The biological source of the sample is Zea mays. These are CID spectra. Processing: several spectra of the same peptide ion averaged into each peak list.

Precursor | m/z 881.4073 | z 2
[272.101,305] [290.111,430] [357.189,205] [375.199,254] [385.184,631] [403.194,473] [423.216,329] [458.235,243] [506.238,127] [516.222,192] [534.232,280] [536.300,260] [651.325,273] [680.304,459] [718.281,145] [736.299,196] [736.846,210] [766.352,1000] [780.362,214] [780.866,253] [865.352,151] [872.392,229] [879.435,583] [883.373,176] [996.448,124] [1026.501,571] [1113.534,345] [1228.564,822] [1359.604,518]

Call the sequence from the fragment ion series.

The precursor ion (m/z 881.4073, charge 2+) has a neutral mass of 1760.800 Da.

Take water plus a proton (19.018) as the start and read the y series from the C-terminus:
y(n) 423.216: +404.198 = a stretch of undetermined residues
y(n) 536.300: +113.084 = L/I
y(n) 651.325: +115.025 = D
y(n) 766.352: +115.027 = tentatively D
y(n) 879.435: +113.083 = L/I
y(n) 1026.501: +147.066 = F
y(n) 1113.534: +87.033 = S
y(n) 1228.564: +115.030 = tentatively D
y(n) 1359.604: +131.040 = M
Whole peptide (MH+) minus the last y ion: 402.20 = a stretch of undetermined residues

b series (read from the N-terminus; start 1.007, a proton):
b(n) 290.111: +289.104 = a gap consistent with C + W
b(n) 403.194: +113.083 = L/I
b(n) 534.232: +131.038 = M
b(n) 736.299: +202.067 = a gap consistent with A + M, or C + V, or D + S
b(n) 883.373: +147.074 = F
b(n) 996.448: +113.075 = L/I

Sequence with mass gaps: <gap 289.104>LM<gap 115.030>SFL<gap 115.027>DL<gap 404.198>. I and L are not distinguished.

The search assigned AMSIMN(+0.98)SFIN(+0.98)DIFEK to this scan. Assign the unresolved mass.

289.104 = AMS (calculated 289.110)
115.030 = N(+0.98) (calculated 115.027)
115.027 = N(+0.98) (calculated 115.027)
404.198 = FEK (calculated 404.206)
Whole peptide: calculated 1760.800 Da, measured 1760.800.

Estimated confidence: 99%
Fragment assignments: 423.216 y3, 536.300 y4, 651.325 y5, 766.352 y6, 879.435 y7, 1026.501 y8, 1113.534 y9, 1228.564 y10, 1359.604 y11, 680.304 y11(2+), 736.846 y12(2+), 780.362 y13(2+), 290.111 b3, 403.194 b4, 534.232 b5, 736.299 b7, 883.373 b8, 996.448 b9, 272.101 b3-H2O, 385.184 b4-H2O, 516.222 b5-H2O, 718.281 b7-H2O, 865.352 b8-H2O, 375.199 a4, 506.238 a5, 872.392 parent-H2O(2+), 780.866 y13(2+) isotope